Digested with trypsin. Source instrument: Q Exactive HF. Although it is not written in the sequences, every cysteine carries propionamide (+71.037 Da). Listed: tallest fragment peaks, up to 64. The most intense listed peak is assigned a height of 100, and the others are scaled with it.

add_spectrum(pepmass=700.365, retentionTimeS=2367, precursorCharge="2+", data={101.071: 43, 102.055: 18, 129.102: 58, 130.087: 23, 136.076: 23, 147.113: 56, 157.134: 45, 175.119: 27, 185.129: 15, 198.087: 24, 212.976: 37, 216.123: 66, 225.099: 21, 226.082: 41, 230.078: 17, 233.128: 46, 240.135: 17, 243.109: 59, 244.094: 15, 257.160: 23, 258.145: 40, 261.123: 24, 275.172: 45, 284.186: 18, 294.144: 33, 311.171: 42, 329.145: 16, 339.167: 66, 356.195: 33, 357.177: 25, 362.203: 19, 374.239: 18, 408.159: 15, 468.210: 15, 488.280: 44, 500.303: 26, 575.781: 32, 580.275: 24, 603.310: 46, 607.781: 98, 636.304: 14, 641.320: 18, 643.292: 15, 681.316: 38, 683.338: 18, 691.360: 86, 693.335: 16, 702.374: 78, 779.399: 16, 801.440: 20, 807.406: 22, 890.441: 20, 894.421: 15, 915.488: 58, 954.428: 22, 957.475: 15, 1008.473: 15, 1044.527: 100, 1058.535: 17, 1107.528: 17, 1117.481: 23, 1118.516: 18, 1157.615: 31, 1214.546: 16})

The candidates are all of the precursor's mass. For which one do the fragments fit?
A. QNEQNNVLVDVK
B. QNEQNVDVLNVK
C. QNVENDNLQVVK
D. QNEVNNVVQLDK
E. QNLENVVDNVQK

Final answer: E, QNLENVVDNVQK. Series b and y, matched ions: 3 for A, 3 for B, 4 for C, 3 for D and 12 for E.

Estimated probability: 99%
Peak annotations: 147.113 is y1, 275.172 is y2, 374.239 is y3, 488.280 is y4, 603.310 is y5, 702.374 is y6, 801.440 is y7, 915.488 is y8, 1044.527 is y9, 1157.615 is y10, 243.109 is b2, 356.195 is b3, 129.102 is y1-H2O, 130.087 is y1-NH3, 257.160 is y2-H2O, 258.145 is y2-NH3, 225.099 is b2-H2O, 226.082 is b2-NH3, 339.167 is b3-NH3, 468.210 is b4-NH3, 681.316 is b6-NH3, 779.399 is b7-H2O, 894.421 is b8-H2O, 1008.473 is b9-H2O, 1107.528 is b10-H2O, 101.071 is a1, 691.360 is parent-H2O^2+, 230.078 is internal-DN, 244.094 is internal-EN, 329.145 is internal-VDN, 357.177 is internal-NLE, 102.055 is Imm-E
Likely also present: LAPYM[Oxidation]NLSMSQK, 2+, precursor 699.84. Ions: 185.129 is b2, 362.203 is y3, 580.275 is y5, 807.406 is y7, 1214.546 is y10